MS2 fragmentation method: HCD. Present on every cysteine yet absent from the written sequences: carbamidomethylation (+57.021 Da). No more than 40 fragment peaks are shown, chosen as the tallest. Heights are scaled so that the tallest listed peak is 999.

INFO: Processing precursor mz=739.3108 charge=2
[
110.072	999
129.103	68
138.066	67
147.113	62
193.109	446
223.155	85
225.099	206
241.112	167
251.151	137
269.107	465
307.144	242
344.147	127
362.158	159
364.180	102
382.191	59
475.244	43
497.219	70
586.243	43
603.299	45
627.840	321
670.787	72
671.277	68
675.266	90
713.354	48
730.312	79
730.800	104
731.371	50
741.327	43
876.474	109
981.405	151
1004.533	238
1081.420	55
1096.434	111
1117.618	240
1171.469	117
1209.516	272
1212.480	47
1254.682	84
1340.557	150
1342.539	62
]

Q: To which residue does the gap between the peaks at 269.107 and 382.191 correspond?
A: Peak-to-peak difference 113.084; matches leucine or isoleucine (L/I), residue mass 113.084.

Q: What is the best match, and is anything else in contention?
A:
1. HMIDGRWCDCK (0.99)

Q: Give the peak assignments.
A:
mz,ion
110.072,H immonium
269.107,b2
1209.516,y9
307.144,y2
241.112,a2
981.405,y7
1340.557,y10
1171.469,b9
1096.434,y8
730.800,parent-NH3^2+
364.180,b3-H2O
730.312,parent-H2O^2+
670.787,y10^2+
497.219,b4
129.103,y1-H2O
147.113,y1
382.191,b3
586.243,b9^2+

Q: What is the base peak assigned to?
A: The signal at m/z 110.072 is annotated H immonium: the immonium ion of histidine.

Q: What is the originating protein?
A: TAR DNA-binding protein 43 (TARDBP, Q13148), residues 166 to 176.

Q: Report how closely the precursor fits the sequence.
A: With a calculated m/z of 739.3103, the error comes to +0.7 ppm.